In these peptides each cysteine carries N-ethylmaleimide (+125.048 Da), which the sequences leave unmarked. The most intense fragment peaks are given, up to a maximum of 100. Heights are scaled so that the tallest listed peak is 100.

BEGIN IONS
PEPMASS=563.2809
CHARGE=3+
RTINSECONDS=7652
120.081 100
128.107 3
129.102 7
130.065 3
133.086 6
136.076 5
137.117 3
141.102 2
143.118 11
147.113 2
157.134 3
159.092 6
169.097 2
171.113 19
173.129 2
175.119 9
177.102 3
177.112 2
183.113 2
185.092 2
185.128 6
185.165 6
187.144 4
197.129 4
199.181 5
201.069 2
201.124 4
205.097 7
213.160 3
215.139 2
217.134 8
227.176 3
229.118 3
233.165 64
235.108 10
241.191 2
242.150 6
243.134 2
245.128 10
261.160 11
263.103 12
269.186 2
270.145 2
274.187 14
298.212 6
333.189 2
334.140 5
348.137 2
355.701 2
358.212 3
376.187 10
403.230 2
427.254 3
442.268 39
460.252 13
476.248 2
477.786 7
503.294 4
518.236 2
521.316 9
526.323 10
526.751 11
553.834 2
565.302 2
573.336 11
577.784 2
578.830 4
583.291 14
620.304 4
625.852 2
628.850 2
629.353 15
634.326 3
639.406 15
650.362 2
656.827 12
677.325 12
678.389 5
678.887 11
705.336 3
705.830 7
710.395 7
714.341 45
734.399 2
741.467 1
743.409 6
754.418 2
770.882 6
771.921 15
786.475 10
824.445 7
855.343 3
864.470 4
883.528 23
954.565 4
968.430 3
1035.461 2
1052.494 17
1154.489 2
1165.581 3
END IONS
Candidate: FIDFICNHLGEVR
Match probability: 0.99
Molecular formula: C77H114N20O21S
Calculated monoisotopic mass: 1686.8188 Da
Precursor error: +1.2 ppm
Backbone bonds with an ion: 12 of 12
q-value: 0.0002
Precursor neutral mass: 1686.821 Da
Order not fixed by the main ion series: none
Annotated peaks: {"120.081": "imm. F", "143.118": "internal-LG-CO", "171.113": "internal-LG", "175.119": "y1+", "201.124": "internal-ID-CO", "229.118": "internal-ID", "233.165": "a2+", "235.108": "internal-DF-CO", "261.160": "b2+", "263.103": "internal-DF", "274.187": "y2+", "355.701": "y6++", "376.187": "b3+", "403.230": "y3+", "460.252": "y4+", "518.236": "y8-NH3++", "526.751": "y8++", "573.336": "y5+", "583.291": "y9++", "656.827": "y10++", "705.336": "y11-H2O++", "705.830": "y11-NH3++", "710.395": "y6+", "714.341": "y11++", "770.882": "y12++", "824.445": "y7+", "1035.461": "y8-NH3+", "1052.494": "y8+", "1165.581": "y9+"}

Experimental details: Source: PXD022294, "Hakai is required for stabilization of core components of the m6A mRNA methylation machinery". The sample is from Drosophila melanogaster. Peptides were produced with trypsin as the protease. Instrument: Q Exactive Plus; fragmentation: HCD.